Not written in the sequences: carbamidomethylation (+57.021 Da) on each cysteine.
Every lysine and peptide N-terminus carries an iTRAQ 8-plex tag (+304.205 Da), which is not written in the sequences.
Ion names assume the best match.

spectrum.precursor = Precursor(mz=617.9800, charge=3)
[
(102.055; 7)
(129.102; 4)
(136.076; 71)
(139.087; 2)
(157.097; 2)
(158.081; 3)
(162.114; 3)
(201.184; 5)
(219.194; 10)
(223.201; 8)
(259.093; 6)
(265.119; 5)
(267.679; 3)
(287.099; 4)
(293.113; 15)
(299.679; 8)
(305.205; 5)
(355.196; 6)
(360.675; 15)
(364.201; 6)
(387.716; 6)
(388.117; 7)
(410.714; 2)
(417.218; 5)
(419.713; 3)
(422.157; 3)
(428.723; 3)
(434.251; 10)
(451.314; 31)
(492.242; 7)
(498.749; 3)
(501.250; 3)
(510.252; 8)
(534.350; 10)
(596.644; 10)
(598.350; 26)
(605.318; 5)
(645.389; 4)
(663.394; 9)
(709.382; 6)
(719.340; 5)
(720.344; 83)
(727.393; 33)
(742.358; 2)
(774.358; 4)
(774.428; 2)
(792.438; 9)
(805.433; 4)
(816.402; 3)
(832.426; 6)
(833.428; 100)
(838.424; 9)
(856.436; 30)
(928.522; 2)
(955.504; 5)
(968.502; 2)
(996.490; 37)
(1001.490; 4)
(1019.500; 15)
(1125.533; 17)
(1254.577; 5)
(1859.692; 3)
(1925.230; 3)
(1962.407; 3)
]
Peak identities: b(5) (833.428), b(4) (720.344), Imm-Y (136.076), b(6) (996.490), y(3) (727.393), y(1) (451.314), y(4) (856.436), y(2) (598.350), b(7) (1125.533), y(5) (1019.500), internal-YE (293.113), b(1) (434.251), p-64^3 (596.644), y(2)-64 (534.350), y(4)-64 (792.438), y(3)-64 (663.394), y(4)-18 (838.424), y(2)^2 (299.679), y(5)^2 (510.252), Imm-E (102.055), y(3)^2 (364.201), y(3)-18^2 (355.196), y(3)-18 (709.382), internal-EE (259.093), b(3) (605.318), b(8) (1254.577), internal-YE-28 (265.119), y(5)-64 (955.504), internal-GND (287.099), a(5) (805.433), y(5)-18 (1001.490), y(5)-18^2 (501.250), internal-YEE (422.157), y(4)^2 (428.723), b(5)-17 (816.402), y(2)-64^2 (267.679), y(4)-18^2 (419.713), a(6) (968.502)
Putative peptide: EGNDLYEEM[Oxidation]K (prob. 0.99)
Elemental formula: C65[13C]14H126N18[15N]2O28S | Error: +0.0 ppm | Explained intensity: 83% | Order taken from the database: G2-N3

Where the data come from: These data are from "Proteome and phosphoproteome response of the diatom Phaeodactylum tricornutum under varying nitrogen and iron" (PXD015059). The analysed material came from Phaeodactylum tricornutum. Sample conditions: material: cells; fraction: fraction 4. Note that the instrument was LTQ Orbitrap Velos.